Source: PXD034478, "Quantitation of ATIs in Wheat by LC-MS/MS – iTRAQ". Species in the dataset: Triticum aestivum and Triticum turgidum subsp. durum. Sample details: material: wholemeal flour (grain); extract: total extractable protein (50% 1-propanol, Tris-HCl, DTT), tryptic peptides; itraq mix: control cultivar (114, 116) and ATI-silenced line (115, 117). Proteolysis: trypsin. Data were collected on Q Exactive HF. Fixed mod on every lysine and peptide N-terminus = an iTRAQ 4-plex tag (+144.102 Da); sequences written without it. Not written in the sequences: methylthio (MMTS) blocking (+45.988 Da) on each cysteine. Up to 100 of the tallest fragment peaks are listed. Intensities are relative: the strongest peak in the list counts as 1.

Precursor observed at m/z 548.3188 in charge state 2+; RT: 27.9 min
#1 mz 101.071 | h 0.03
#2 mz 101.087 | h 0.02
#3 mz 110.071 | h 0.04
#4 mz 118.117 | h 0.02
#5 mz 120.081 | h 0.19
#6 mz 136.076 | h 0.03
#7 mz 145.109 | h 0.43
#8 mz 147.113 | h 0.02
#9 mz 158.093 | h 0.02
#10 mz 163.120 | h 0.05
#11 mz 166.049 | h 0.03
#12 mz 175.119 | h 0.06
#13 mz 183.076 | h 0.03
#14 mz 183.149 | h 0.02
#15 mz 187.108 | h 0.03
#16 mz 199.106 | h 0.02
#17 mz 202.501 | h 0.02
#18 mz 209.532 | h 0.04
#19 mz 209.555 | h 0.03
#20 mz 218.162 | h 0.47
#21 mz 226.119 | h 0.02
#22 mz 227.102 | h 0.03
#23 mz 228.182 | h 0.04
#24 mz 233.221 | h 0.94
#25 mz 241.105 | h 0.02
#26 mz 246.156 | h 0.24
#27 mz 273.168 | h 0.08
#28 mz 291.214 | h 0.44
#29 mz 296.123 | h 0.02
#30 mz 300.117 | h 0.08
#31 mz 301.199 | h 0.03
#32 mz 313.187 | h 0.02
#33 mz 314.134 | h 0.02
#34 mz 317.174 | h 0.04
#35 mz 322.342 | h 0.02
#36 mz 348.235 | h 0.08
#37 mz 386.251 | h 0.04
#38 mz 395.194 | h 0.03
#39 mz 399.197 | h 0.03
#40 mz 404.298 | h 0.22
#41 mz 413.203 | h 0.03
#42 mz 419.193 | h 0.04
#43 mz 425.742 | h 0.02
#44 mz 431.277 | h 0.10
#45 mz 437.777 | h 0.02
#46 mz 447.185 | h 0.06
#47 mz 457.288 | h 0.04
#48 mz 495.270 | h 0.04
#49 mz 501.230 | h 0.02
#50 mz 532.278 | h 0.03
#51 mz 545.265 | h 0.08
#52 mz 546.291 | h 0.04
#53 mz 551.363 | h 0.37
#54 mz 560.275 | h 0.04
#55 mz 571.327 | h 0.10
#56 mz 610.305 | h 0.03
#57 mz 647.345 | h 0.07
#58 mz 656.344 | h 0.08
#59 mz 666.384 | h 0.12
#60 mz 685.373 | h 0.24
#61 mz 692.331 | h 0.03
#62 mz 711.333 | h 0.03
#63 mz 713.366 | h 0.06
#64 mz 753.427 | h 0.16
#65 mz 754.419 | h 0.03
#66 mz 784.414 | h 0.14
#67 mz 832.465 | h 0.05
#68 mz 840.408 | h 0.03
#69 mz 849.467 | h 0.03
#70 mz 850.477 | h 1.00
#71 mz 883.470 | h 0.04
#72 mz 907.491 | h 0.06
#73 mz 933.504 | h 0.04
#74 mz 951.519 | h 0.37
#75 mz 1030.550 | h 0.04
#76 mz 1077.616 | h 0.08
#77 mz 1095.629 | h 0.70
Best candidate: TPSDFLK - 99%
Precursor mass error: +1.4 ppm; Intensity explained: 55%
Annotation: imm. F = 120.081, cleaved tag = 145.109, a(1) = 218.162, b(1) = 246.156, y(1) = 291.214, int PSD = 300.117, y(2) = 404.298, y(6)²⁺ = 425.742, int PSDF = 447.185, b(4) = 545.265, y(3) = 551.363, y(4) = 666.384, b(5) = 692.331, y(5) = 753.427, y(6)-H2O = 832.465, y(6) = 850.477, precursor = 1095.629